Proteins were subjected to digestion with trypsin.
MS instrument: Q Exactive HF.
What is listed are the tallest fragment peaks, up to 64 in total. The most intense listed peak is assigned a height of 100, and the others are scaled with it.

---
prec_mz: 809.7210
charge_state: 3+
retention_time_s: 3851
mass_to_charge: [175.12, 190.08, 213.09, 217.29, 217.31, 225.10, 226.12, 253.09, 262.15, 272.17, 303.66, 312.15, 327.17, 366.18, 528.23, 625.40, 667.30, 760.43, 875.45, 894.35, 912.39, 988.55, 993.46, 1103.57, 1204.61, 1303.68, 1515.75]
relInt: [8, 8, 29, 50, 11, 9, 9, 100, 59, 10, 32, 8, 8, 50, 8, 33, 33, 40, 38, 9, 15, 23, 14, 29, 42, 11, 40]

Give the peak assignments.
175.12 (y1+), 213.09 (int. PD), 225.10 (a2+), 253.09 (b2+), 262.15 (y2+), 312.15 (int. PDV), 366.18 (b3+), 667.30 (b6+), 760.43 (y7+), 875.45 (y8+), 912.39 (b8+), 988.55 (y9+), 1103.57 (y10+), 1204.61 (y11+), 1303.68 (y12+), 1515.75 (y14+)

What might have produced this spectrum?
DHITAEMNPDVTDIDGVKVDSR
Confidence: 99%

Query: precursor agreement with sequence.
That is an error of +1.2 ppm, since the calculated m/z is 809.7201.

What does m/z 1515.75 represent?
m/z 1515.75 is identified as y14+, representing the last 14 residues (PDVTDIDGVKVDSR), charge 1+.